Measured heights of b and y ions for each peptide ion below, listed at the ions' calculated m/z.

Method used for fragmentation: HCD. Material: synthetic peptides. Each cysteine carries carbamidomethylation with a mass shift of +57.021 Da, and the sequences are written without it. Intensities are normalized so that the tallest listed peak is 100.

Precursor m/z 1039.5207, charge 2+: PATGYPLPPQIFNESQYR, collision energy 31
169.097 (18%) b2; 175.119 (13%) y1; 270.145 (16%) b3; 327.166 (22%) b4; 338.182 (5%) y2; 466.241 (3%) y3; 490.230 (61%) b5; 553.273 (5%) y4;
587.282 (16%) b6; 682.315 (3%) y5; 689.841 (83%) y11++; 700.366 (34%) b7; 746.383 (1%) y12++; 794.910 (8%) y13++; 796.358 (7%) y6; 797.419 (5%) b8;
876.441 (2%) y14++; 943.427 (9%) y7; 1022.531 (5%) b10; 1056.511 (6%) y8; 1184.569 (2%) y9; 1281.622 (18%) y10; 1378.675 (100%) y11; 1491.759 (9%) y12;
1588.812 (62%) y13; 1751.875 (1%) y14; 1808.897 (2%) y15; 1980.981 (1%) y17

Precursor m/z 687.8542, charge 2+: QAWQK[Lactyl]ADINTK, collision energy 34
147.113 (35%) y1; 200.103 (42%) b2; 248.160 (40%) y2; 362.203 (63%) y3; 386.182 (38%) b3; 475.287 (53%) y4; 495.267 (5%) y8++; 588.306 (6%) y9++;
590.314 (52%) y5; 661.352 (100%) y6; 861.468 (97%) y7; 989.526 (38%) y8; 1175.605 (43%) y9; 1246.643 (11%) y10

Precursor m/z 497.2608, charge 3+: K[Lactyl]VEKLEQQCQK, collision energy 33
147.113 (53%) y1; 275.171 (14%) y2; 279.168 (23%) b4++; 429.234 (20%) b3; 528.290 (37%) b8++; 557.329 (100%) b4; 670.413 (42%) b5

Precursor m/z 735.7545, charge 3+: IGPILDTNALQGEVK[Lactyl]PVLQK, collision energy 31
147.113 (29%) y1; 171.113 (26%) b2; 244.166 (10%) y4++; 268.166 (17%) b3; 275.171 (9%) y2; 388.255 (12%) y3; 392.750 (10%) y6++; 584.377 (100%) y5;
710.408 (5%) b7; 784.493 (13%) y6; 811.443 (9%) b15++; 824.451 (8%) b8; 883.561 (16%) y7; 895.488 (29%) b9; 969.549 (5%) y17++; 1008.572 (3%) b10;
1012.604 (10%) y8; 1069.625 (46%) y9; 1136.631 (6%) b11; 1193.652 (3%) b12; 1197.684 (9%) y10; 1322.695 (7%) b13

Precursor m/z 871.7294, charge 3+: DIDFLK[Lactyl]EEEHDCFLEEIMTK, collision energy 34
147.113 (23%) y1; 229.118 (66%) b2; 248.160 (54%) y2; 344.145 (100%) b3; 379.201 (52%) y3; 491.214 (24%) b4; 492.285 (24%) y4; 585.780 (2%) y9++;
604.298 (3%) b5; 621.328 (16%) y5; 750.370 (23%) y6; 863.454 (12%) y7; 1010.523 (9%) y8; 1062.499 (24%) b8

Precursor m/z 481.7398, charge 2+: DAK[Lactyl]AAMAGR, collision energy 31
175.119 (58%) y1; 187.071 (8%) b2; 217.613 (1%) y4++; 232.140 (5%) y2; 253.131 (33%) y5++; 265.134 (1%) b5++; 303.178 (13%) y3; 366.173 (2%) b7++;
387.187 (42%) b3; 388.708 (21%) y7++; 394.684 (2%) b8++; 424.226 (10%) y8++; 434.218 (17%) y4; 458.225 (1%) b4; 505.255 (57%) y5; 576.292 (100%) y6;
660.302 (1%) b6; 731.339 (1%) b7; 776.408 (20%) y7

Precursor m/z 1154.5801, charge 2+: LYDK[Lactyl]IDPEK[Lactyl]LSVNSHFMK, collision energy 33
147.113 (12%) y1; 277.155 (34%) b2; 278.153 (6%) y2; 392.182 (15%) b3; 425.222 (8%) y3; 562.281 (19%) y4; 592.298 (43%) b4; 649.313 (16%) y5;
705.382 (7%) b5; 744.879 (12%) y12++; 763.356 (33%) y6; 820.409 (10%) b6; 862.424 (12%) y7; 949.456 (29%) y8; 1062.540 (20%) y9; 1262.656 (20%) y10;
1488.752 (100%) y12; 1603.778 (46%) y13; 1716.863 (8%) y14

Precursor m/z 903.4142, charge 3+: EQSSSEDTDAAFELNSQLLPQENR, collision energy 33
175.119 (8%) y1; 258.108 (6%) b2; 289.162 (9%) y2; 322.162 (10%) y5++; 345.140 (1%) b3; 418.204 (4%) y3; 546.263 (4%) y4; 643.316 (100%) y5;
648.247 (1%) b6; 756.400 (32%) y6; 763.274 (1%) b7; 864.322 (2%) b8; 869.484 (18%) y7; 979.349 (2%) b9; 997.543 (7%) y8; 1050.386 (3%) b10;
1084.575 (8%) y9; 1121.423 (7%) b11; 1198.617 (11%) y10; 1268.491 (2%) b12; 1311.702 (5%) y11; 1397.534 (1%) b13; 1440.744 (2%) y12; 1587.812 (2%) y13

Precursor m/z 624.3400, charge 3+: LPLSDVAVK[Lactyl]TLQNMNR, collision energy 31
175.119 (29%) y1; 211.144 (15%) b2; 289.162 (10%) y2; 388.198 (4%) y6++; 438.721 (2%) y7++; 498.292 (4%) b9++; 526.287 (1%) b5; 534.245 (43%) y4;
538.779 (11%) y8++; 548.816 (2%) b10++; 588.314 (1%) y9++; 623.832 (11%) y10++; 625.356 (41%) b6; 662.304 (100%) y5; 669.387 (1%) b12++; 696.393 (14%) b7;
726.409 (6%) b13++; 775.388 (38%) y6; 791.929 (1%) b14++; 795.461 (19%) b8; 876.436 (20%) y7; 995.577 (7%) b9; 1076.552 (4%) y8; 1175.620 (2%) y9

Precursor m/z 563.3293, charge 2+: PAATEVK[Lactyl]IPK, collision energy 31
147.113 (20%) y1; 169.097 (100%) b2; 240.134 (44%) b3; 244.166 (94%) y2; 341.182 (8%) b4; 357.250 (14%) y3; 385.208 (9%) b7++; 393.242 (1%) y6++;
443.766 (1%) y7++; 470.225 (12%) b5; 557.366 (11%) y4; 569.293 (11%) b6; 656.434 (16%) y5; 769.409 (19%) b7; 785.477 (22%) y6; 882.493 (6%) b8;
886.524 (27%) y7; 957.562 (53%) y8; 979.546 (1%) b9; 1028.599 (31%) y9